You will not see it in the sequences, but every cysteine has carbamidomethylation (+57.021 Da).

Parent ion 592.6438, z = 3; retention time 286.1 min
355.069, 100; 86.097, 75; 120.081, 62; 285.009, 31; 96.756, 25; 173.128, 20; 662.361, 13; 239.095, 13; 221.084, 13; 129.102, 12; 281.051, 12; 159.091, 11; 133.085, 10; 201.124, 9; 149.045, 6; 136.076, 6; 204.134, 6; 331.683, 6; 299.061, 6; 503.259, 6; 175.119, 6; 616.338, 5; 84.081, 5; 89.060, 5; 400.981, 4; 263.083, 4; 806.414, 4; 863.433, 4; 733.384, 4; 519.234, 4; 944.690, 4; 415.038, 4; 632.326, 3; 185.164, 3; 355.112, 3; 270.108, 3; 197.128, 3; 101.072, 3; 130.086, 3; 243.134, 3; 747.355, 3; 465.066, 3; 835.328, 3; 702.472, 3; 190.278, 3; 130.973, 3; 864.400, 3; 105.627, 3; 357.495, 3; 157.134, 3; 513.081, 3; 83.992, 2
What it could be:
1. TVELDELLGGSPVQYR, probability 90%
Mods: none
Chemical formula: C78H126N20O27
Monoisotopic mass: 1774.9101 Da
Precursor error: -0.3 ppm
Matched intensity: 26%
Precursor neutral mass: 1774.910 Da
Peaks accounted for:
86.097 Imm-L/I
101.072 Imm-Q
136.076 Imm-Y
173.128 a2
175.119 y1
201.124 b2
331.683 y5^2
662.361 y5
806.414 y7
863.433 y8

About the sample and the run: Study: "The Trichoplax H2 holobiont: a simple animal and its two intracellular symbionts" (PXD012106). The material is from Trichoplax sp. H2. FASP digestion of pooled Trichoplax (10 or 30 animals), 0.8-3 ug peptide, nanoLC 75 cm C18 column with 460 min gradient, Q Exactive Plus. Proteins were subjected to digestion with trypsin. How were the ions fragmented? By HCD.